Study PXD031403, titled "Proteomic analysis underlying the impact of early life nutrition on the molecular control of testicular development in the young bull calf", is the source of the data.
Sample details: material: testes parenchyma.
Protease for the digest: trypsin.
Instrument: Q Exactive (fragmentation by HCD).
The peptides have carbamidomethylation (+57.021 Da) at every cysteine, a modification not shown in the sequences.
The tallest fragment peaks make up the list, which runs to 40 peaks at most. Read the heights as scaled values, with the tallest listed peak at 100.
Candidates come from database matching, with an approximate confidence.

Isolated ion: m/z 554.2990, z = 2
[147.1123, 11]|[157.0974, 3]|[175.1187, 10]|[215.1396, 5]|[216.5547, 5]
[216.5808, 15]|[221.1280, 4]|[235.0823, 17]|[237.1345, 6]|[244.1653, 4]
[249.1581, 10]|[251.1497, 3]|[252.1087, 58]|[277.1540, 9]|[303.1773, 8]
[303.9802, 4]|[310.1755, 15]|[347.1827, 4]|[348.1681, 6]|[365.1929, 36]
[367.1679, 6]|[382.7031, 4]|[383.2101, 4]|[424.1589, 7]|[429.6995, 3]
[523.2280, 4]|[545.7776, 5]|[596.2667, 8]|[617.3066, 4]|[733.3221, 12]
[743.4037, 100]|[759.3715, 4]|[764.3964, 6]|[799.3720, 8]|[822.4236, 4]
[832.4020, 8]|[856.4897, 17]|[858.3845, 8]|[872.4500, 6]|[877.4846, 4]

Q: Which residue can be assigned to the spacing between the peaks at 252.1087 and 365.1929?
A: The step is 113.0842; leucine or isoleucine (L/I) has residue mass 113.0841 and matches it.

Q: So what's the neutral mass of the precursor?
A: The m/z less the proton mass (1.00728), all multiplied by 2, is 1106.583 Da.

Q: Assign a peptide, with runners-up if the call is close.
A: NHIPITEQR [fairly confident]

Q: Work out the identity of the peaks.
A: 175.1187 y1 | 303.1773 y2 | 743.4037 y6 | 856.4897 y7 | 252.1087 b2 | 365.1929 b3 | 235.0823 b2-17 | 347.1827 b3-18 | 348.1681 b3-17 | 215.1396 internal IT | 251.1497 internal HI